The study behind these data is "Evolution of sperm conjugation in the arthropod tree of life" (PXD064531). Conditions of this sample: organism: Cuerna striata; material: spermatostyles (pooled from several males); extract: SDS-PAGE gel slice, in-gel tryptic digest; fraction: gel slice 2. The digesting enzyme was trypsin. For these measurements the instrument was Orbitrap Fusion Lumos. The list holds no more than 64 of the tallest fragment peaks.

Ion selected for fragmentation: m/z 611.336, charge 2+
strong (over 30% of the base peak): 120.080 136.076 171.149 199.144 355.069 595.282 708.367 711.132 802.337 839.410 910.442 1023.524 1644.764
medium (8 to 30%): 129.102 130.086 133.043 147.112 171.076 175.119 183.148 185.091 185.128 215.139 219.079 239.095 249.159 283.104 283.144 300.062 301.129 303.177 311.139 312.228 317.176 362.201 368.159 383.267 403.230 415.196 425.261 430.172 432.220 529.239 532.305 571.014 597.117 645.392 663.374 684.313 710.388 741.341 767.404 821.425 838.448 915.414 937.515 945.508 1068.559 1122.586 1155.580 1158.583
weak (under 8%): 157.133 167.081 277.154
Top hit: VVLAMLYEGAR (99%)
Modifications: none; Chemical formula: C55H92N14O15S; Monoisotopic mass: 1220.6587 Da; Matched intensity: 46%; Backbone bonds with an ion: 9 of 10; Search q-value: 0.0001; Observed mass: 1220.657 Da
Peak assignments: [(175.119, "y1+"), (303.177, "y3+"), (432.220, "y4+"), (595.282, "y5+"), (708.367, "y6+"), (839.410, "y7+"), (910.442, "y8+"), (1023.524, "y9+"), (1122.586, "y10+"), (199.144, "b2+"), (312.228, "b3+"), (383.267, "b4+"), (415.196, "y4-NH3+"), (171.149, "a2+"), (157.133, "internal LA-CO"), (185.128, "internal LA"), (249.159, "internal LY-CO"), (277.154, "internal LY"), (136.076, "immonium Y")]